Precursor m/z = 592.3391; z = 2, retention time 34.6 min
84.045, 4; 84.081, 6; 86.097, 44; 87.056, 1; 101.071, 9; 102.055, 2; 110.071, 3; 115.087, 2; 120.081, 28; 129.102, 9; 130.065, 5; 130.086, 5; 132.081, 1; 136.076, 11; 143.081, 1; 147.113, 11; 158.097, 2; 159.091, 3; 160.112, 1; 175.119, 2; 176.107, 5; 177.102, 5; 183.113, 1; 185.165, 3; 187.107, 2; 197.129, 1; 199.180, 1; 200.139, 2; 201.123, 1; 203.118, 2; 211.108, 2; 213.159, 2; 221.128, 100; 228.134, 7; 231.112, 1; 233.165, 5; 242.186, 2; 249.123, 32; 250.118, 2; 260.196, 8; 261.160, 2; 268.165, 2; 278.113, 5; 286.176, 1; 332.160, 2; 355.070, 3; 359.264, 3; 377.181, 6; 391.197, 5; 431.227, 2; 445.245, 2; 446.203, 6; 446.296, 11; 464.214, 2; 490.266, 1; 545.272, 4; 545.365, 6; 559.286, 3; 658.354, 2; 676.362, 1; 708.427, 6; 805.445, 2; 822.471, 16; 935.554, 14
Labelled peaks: 221.128 is a2; 86.097 is imm. L/I; 249.123 is b2; 120.081 is imm. F; 822.471 is y7; 935.554 is y8; 136.076 is imm. Y; 147.113 is y1; 446.296 is y4; 129.102 is y1-H2O; 260.196 is y2; 228.134 is internal-IN; 545.365 is y5; 708.427 is y6; 84.081 is imm. K-NH3; 377.181 is internal-NYV; 278.113 is internal-NY; 130.086 is y1-NH3; 391.197 is internal-INY; 233.165 is internal-FI-CO; 359.264 is y3; 185.165 is internal-VL-CO; 187.107 is internal-VS; 250.118 is internal-NY-CO; 268.165 is internal-VSV-H2O; 213.159 is internal-VL; 805.445 is y7-NH3; 242.186 is y2-H2O; 261.160 is internal-FI; 464.214 is internal-NYVS; 200.139 is internal-IN-CO; 490.266 is internal-INYV; 87.056 is imm. N; 231.112 is b2-H2O; 286.176 is internal-VSV
Candidate: TFINYVSVLK, probability 99%
Mods: none; Molecular formula: C57H90N12O15; Theoretical neutral mass: 1182.6649 Da; Precursor mass error: -1.0 ppm; Cleavages seen: 8 of 9; Protein match: AIR synthase related protein domain protein (Cthe_1060, A3DEB3); Position in protein: 192-201; Organism: Acetivibrio thermocellus; Residues the ladder does not order: T1-F2

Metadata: Recorded for this sample: organism: SEM1b microbial consortium (Ruminiclostridium thermocellum, Coprothermobacter proteolyticus, Methanothermobacter thermautotrophicus and others); material: cells from culture; medium: spruce cellulose medium; time: 13 h. The protease here was trypsin. Spectra from Q Exactive, fragmentation method HCD.